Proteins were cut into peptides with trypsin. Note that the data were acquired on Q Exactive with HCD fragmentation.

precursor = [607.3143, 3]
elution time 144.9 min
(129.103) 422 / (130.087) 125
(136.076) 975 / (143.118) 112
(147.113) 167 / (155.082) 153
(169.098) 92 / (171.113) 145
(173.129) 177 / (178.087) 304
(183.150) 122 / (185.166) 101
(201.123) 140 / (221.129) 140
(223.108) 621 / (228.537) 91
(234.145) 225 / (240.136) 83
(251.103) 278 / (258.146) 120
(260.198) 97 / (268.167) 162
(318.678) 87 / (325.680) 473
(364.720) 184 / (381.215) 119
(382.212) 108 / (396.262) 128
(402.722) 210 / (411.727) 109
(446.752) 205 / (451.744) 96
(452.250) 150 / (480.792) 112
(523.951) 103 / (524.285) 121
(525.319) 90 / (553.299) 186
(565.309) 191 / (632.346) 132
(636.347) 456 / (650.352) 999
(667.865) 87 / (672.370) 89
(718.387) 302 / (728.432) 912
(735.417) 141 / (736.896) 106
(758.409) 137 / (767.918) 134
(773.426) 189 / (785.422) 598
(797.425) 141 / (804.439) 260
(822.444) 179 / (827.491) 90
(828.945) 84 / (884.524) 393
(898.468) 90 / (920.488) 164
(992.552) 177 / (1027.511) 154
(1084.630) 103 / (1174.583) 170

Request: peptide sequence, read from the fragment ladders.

At charge 3+, a precursor m/z of 607.3143 gives a neutral mass of 1818.921 Da.

y series, C-terminal residue first, counted from water plus a proton (19.018):
y1 147.113: +128.095 = K
y2 234.145: +87.032 = S
y3 381.215: +147.070 = F
y4 452.250: +71.035 = A
y5 553.299: +101.049 = T
y6 650.352: +97.053 = P
y7 797.425: +147.073 = F
y8 898.468: +101.043 = T
y9 1027.511: +129.043 = E
y10 1174.583: +147.072 = F
Whole peptide (MH+) minus the last y ion: 645.35 = a gap, left open

Together the steps give <gap 645.35>FETFPTAFSK, with each open stretch written as its mass.

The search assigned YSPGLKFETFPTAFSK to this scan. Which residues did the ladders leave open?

645.35 Da is YSPGLK, whose residues add up to 645.349.
Peptide mass: 1818.919 Da (calculated).

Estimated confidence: firm, 99%
Marked peaks: y1-H2O 129.10; y1-NH3 130.09; immonium Y 136.08; internal-GL-CO 143.12; y1 147.11; internal-PG 155.08; internal-GL 171.11; a2 223.11; y2 234.15; b2 251.10; internal-PGL 268.17; y6++ 325.68; y3 381.22; internal-PGLK 396.26; y4 452.25; y14+++ 523.95; y14+++ isotope 524.29; y5 553.30; y6-H2O 632.35; y6 650.35; internal-PGLKFE 672.37; y13++ 736.90; y14++ 785.42; y7 797.43; y15++ 828.95; y8 898.47; y9 1027.51; y10 1174.58